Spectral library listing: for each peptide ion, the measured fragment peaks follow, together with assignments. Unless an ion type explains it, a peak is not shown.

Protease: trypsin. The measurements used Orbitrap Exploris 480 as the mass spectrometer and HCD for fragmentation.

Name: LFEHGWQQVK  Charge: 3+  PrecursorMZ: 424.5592
101.072 <150> "Q immonium" / 102.056 <160> "E immonium" / 110.072 <530> "H immonium" / 120.081 <802> "F immonium" / 129.103 <524> "y1-H2O+" / 130.088 <237> "y1-NH3+" /
147.114 <283> "y1+" / 228.173 <106> "y2-H2O+" / 233.168 <242> "a2+" / 267.110 <98> "internal EH" / 414.178 <188> "internal FEH" / 441.735 <1000> "y7++" /
497.251 <267> "y8-H2O++" / 502.304 <76> "y4+" / 506.256 <189> "y8++" / 570.791 <77> "y9-H2O++" / 571.292 <105> "y9-H2O++ isotope" / 579.793 <589> "y9++" /
688.392 <99> "y5+" / 745.410 <614> "y6+"
How sure: firm, 99%

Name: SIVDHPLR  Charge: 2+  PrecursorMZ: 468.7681
110.071 <165> "H immonium" / 173.129 <1000> "a2+" / 175.119 <193> "y1+" / 201.123 <426> "b2+" / 261.661 <146> "y4++" / 300.194 <51> "b3+" /
319.176 <146> "y5++" / 352.161 <71> "internal VDH" / 359.704 <94> "y6-H2O++" / 368.231 <71> "y3-NH3+" / 368.710 <440> "y6++" / 385.256 <463> "y3+" /
425.251 <111> "y7++" / 522.316 <798> "y4+" / 620.322 <66> "y5-NH3+" / 637.343 <535> "y5+" / 718.404 <61> "y6-H2O+" / 736.411 <859> "y6+"
How sure: good, 95%

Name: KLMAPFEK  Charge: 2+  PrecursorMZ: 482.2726
101.108 <70> "a1+" / 102.055 <89> "E immonium" / 120.081 <75> "F immonium" / 129.103 <1000> "y1-H2O+" / 130.087 <100> "y1-NH3+" / 147.114 <185> "y1+" /
169.098 <23> "internal AP" / 214.192 <31> "a2+" / 217.135 <53> "internal PF-CO" / 224.177 <50> "b2-H2O+" / 225.160 <62> "b2-NH3+" / 242.187 <68> "b2+" /
245.130 <77> "internal PF" / 258.146 <98> "y2-H2O+" / 276.157 <105> "y2+" / 277.117 <14> "internal FE" / 316.167 <21> "internal APF" / 355.219 <36> "b3-H2O+" /
356.203 <28> "b3-NH3+" / 373.227 <36> "b3+" / 374.174 <172> "internal PFE" / 423.227 <66> "y3+" / 427.236 <33> "b4-NH3+" / 444.268 <83> "b4+" /
473.759 <224> "prec-NH3++" / 502.272 <67> "y4-H2O+" / 520.279 <665> "y4+" / 573.305 <36> "y5-H2O+" / 591.317 <275> "y5+" / 671.366 <19> "b6-NH3+" /
688.389 <66> "b6+" / 722.358 <793> "y6+" / 817.438 <75> "b7+" / 835.442 <566> "y7+"
How sure: firm, 99%

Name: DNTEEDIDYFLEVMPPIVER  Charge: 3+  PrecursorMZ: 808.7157
102.056 <42> "E immonium" / 104.053 <52> "M immonium" / 120.081 <164> "F immonium" / 136.076 <61> "Y immonium" / 175.119 <26> "y1+" / 201.125 <16> "internal DI-CO" /
212.068 <20> "b2-H2O+" / 229.120 <23> "internal DI" / 230.078 <47> "b2+" / 243.135 <59> "internal LE" / 307.188 <31> "y5++" / 313.115 <19> "b3-H2O+" /
328.168 <15> "internal VMP" / 331.125 <34> "b3+" / 342.202 <25> "internal LEV" / 355.714 <258> "y6++" / 390.204 <33> "internal FLE" / 403.228 <17> "y3+" /
421.234 <24> "y7++" / 426.169 <14> "internal DYF" / 442.158 <30> "b4-H2O+" / 457.209 <38> "internal EVMP" / 460.166 <16> "b4+" / 473.186 <14> "internal EDID" /
536.309 <21> "internal PPIVE" / 571.201 <22> "b5-H2O+" / 589.211 <32> "b5+" / 613.369 <118> "y5+" / 693.395 <29> "y6-NH3+" / 710.420 <1000> "y6+" /
799.313 <19> "b7-H2O+" / 800.303 <24> "b7-NH3+" / 817.324 <47> "b7+" / 841.462 <366> "y7+" / 914.332 <26> "b8-H2O+" / 932.357 <61> "b8+" /
940.532 <195> "y8+" / 1069.578 <161> "y9+" / 1077.405 <59> "b9-H2O+" / 1078.387 <40> "b9-NH3+" / 1095.409 <83> "b9+" / 1182.659 <63> "y10+" /
1224.463 <67> "b10-H2O+" / 1242.484 <92> "b10+" / 1338.551 <18> "b11-NH3+" / 1355.558 <21> "b11+" / 1484.604 <21> "b12+"
How sure: firm, 99%

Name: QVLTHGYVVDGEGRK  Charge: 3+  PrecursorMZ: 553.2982
101.072 <69> "a1+" / 110.072 <112> "H immonium" / 129.103 <159> "y1-H2O+" / 130.088 <51> "y1-NH3+" / 136.077 <153> "Y immonium" / 147.114 <106> "y1+" /
195.088 <59> "internal HG" / 200.140 <237> "a2+" / 228.136 <97> "b2+" / 239.116 <57> "internal TH" / 244.097 <58> "internal GEG" / 273.656 <220> "y5++" /
281.163 <55> "b5-H2O++" / 309.674 <154> "b6-H2O++" / 331.169 <93> "y6++" / 360.238 <127> "y3+" / 380.704 <94> "y7++" / 391.205 <435> "b7-H2O++" /
430.242 <53> "y8++" / 440.738 <234> "b8-H2O++" / 489.274 <52> "y4+" / 529.282 <59> "y5-NH3+" / 540.279 <119> "y10++" / 546.302 <584> "y5+" /
547.296 <546> "prec-H2O+++" / 547.622 <444> "prec-NH3+++" / 608.810 <175> "y11++" / 609.314 <190> "y11++ isotope" / 618.333 <79> "b6-H2O+" / 619.319 <97> "b6-NH3+" /
643.323 <51> "y6-H2O+" / 659.331 <143> "y12++" / 661.330 <1000> "y6+" / 715.877 <310> "y13++" / 760.398 <506> "y7+" / 765.417 <57> "y14++" /
781.404 <75> "b7-H2O+" / 782.391 <414> "b7-NH3+" / 799.410 <59> "b7+" / 859.471 <172> "y8+" / 880.482 <58> "b8-H2O+" / 881.462 <327> "b8-NH3+" /
898.480 <79> "b8+" / 1079.557 <158> "y10+"
How sure: firm, 99%